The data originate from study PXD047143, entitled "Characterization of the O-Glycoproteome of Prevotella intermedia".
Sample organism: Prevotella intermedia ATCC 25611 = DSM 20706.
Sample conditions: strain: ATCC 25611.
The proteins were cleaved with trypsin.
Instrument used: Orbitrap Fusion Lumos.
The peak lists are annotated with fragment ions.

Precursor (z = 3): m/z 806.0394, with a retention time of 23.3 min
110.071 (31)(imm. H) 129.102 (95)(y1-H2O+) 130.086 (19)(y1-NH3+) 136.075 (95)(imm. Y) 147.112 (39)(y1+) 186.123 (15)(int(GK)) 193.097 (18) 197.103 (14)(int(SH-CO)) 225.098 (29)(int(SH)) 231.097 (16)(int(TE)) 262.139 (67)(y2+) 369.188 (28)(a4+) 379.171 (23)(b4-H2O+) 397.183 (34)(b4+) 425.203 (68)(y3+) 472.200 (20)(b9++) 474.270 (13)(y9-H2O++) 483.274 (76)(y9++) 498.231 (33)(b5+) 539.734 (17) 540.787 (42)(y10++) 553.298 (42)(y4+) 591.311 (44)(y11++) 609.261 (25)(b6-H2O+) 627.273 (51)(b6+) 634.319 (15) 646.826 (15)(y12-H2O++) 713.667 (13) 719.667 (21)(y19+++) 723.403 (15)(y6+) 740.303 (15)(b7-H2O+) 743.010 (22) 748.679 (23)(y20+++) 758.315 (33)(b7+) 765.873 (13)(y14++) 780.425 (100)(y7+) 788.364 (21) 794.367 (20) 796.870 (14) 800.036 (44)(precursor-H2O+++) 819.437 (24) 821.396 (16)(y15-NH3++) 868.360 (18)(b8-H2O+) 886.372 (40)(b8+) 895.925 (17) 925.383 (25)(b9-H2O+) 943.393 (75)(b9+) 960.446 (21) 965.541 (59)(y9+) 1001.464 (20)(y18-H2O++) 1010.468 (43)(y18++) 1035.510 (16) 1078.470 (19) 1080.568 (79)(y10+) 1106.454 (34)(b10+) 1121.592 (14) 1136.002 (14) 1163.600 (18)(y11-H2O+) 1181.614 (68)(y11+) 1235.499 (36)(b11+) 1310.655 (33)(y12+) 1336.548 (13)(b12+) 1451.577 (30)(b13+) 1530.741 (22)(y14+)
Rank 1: ATSHTEMQGYETDGKGGIKYDK
Estimated probability: 0.99
Could also be: none
Modified residues: none
Formula: C102H158N28O38S
Calculated monoisotopic mass: 2415.1013 Da
Precursor mass error: -2.0 ppm
Intensity explained: 87%
Cleavages seen: 18 of 21
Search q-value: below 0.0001
Organism: Prevotella intermedia
Precursor neutral mass: 2415.096 Da
Order taken from the database: A1-T2, G14-K15, G17-I18